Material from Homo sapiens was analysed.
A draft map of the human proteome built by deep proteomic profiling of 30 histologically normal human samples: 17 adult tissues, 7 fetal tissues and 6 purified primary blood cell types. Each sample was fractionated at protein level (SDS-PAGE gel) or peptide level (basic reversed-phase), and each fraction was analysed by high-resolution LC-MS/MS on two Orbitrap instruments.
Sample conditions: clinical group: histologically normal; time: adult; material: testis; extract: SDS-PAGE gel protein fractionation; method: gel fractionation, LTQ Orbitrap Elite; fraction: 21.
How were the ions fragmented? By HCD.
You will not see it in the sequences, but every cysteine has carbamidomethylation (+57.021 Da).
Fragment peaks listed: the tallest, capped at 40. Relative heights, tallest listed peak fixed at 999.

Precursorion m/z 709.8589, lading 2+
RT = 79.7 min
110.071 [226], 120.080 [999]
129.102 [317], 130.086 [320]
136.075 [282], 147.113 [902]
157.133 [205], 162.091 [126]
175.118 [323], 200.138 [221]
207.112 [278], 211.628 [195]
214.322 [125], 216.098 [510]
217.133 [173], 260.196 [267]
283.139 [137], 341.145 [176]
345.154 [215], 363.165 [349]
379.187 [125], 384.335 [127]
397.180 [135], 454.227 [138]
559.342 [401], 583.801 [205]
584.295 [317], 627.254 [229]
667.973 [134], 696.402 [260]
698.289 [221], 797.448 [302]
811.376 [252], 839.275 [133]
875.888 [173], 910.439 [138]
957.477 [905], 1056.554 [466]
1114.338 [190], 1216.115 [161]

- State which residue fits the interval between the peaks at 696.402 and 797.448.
  The difference is 101.046, which corresponds to threonine (T), residue mass 101.048.

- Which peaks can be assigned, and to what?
  y1 +K at 147.113, y2 +L at 260.196, y5 +LDA at 559.342, y6 +H at 696.402, y7 +T at 797.448, y8 +C at 957.477, y9 +V at 1056.554, b3 +FSQ at 363.165, y1-H2O at 129.102, y1-NH3 at 130.086, y10-H2O^2 at 583.801, y10-NH3^2 at 584.295, b3-H2O at 345.154, a2 at 207.112, internal SQ at 216.098, imm H at 110.071, imm F at 120.080

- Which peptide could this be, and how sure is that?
  FSQVCTHLDALK
Confidence in the match: 99%

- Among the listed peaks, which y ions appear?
  y1, y2, y5, y6, y7, y8 and y9.

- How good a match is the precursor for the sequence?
  Theoretical m/z = 709.8585, thus error = +0.6 ppm.

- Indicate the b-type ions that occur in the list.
  b3.